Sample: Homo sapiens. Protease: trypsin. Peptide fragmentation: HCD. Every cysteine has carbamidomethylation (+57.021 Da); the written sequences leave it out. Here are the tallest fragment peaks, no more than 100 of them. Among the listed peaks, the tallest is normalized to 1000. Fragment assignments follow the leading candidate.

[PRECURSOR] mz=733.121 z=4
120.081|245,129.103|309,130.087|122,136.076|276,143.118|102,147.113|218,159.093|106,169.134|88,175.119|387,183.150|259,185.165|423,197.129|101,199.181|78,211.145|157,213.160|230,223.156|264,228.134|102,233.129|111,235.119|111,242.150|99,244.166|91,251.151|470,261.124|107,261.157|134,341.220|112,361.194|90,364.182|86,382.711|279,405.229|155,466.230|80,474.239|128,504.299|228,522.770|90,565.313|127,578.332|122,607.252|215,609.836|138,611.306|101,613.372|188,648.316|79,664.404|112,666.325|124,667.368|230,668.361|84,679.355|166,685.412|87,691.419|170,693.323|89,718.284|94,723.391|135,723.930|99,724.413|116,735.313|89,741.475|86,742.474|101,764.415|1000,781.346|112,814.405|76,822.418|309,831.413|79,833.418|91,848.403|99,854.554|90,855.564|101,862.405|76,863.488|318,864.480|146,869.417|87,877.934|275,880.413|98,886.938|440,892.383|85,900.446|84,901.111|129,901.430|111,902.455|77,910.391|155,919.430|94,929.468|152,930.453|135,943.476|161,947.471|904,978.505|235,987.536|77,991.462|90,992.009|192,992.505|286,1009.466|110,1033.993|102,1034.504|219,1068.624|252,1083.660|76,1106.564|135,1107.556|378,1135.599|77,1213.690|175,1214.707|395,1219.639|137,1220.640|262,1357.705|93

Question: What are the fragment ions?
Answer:
mz,ion
175.119,y1+ +R
405.229,y3+ +MV
504.299,y4+ +V
667.368,y5+ +Y
764.415,y6+ +P
382.711,y6++
863.488,y7+ +V
978.505,y8+ +D
1107.556,y9+ +Q[Deamidated]
1220.640,y10+ +L
1357.705,y11+ +H
679.355,y11++
822.418,y14++ +GTQ
886.938,y15++ +E
943.476,y16++ +L
992.009,y17++ +P
831.413,y23+++
213.160,b2+ +VI
341.220,b3+ +Q
947.471,b10+
474.239,b10++
522.770,b11++ +P
1033.993,b20++
877.934,y15-H2O++
929.468,b10-H2O+
930.453,b10-NH3+
185.165,a2+
169.134,internal-VP-CO
183.150,internal-PL-CO
197.129,internal-VP
211.145,internal-PL
223.156,internal-HL-CO
233.129,internal-PY-CO
235.119,internal-PH
242.150,internal-IQ
251.151,internal-HL
261.124,internal-PY
136.076,imm Y
992.505,y17++ isotope

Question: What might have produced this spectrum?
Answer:
  VIQPHGGGSNPLEGTQHLQ[Deamidated]DVPYVMVR	99%

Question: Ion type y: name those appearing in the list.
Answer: y1, y3, y4, y5, y6, y7, y8, y9, y10, y11, y14, y15, y16, y17 and y23.

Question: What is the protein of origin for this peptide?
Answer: Desmoglein-2 (DSG2, Q14126), residues 991 to 1017.

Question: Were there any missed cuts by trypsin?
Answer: Zero missed sites.